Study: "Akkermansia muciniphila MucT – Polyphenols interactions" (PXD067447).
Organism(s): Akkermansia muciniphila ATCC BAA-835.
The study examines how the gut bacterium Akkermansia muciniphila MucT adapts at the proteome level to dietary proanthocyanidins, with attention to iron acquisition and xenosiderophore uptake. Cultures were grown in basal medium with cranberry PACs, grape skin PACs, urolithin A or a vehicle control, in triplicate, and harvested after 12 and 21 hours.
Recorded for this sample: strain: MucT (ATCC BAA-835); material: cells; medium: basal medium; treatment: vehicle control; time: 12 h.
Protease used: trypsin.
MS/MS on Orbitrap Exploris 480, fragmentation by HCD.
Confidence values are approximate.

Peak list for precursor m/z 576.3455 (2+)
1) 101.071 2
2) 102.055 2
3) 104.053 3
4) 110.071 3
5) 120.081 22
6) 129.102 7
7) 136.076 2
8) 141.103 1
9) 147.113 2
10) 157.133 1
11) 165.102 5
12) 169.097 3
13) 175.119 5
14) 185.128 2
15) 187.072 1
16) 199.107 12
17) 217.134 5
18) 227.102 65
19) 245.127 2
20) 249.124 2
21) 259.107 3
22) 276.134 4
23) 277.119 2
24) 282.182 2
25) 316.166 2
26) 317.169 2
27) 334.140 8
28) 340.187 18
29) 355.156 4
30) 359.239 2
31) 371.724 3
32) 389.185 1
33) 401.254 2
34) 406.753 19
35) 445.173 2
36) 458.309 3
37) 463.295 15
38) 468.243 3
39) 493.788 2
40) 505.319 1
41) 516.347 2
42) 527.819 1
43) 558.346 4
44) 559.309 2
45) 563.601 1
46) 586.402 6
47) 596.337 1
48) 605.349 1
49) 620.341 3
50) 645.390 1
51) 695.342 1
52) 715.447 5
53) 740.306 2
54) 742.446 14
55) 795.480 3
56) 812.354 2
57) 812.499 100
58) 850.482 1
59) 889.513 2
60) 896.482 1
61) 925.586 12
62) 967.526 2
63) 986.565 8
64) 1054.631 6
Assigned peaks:
y(1) +R 175.119
y(3) +AL 359.239
y(4) +V 458.309
y(5) +K 586.402
y(6) +E 715.447
y(7) +P 812.499
y(7)^2+ 406.753
y(8) +I 925.586
y(8)^2+ 463.295
y(9) +E 1054.631
y(9)^2+ 527.819
b(2) +PE 227.102
b(3) +I 340.187
y(7)-17 795.480
a(2) 199.107
int AL-28 157.133
int AL 185.128
imm E 102.055
Candidate: PEIPEKVALR
Reliability: 0.99
Mods: none
Molecular formula: C52H90N14O15
Intensity explained: 65%
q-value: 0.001
Termini: one end was not made by the enzyme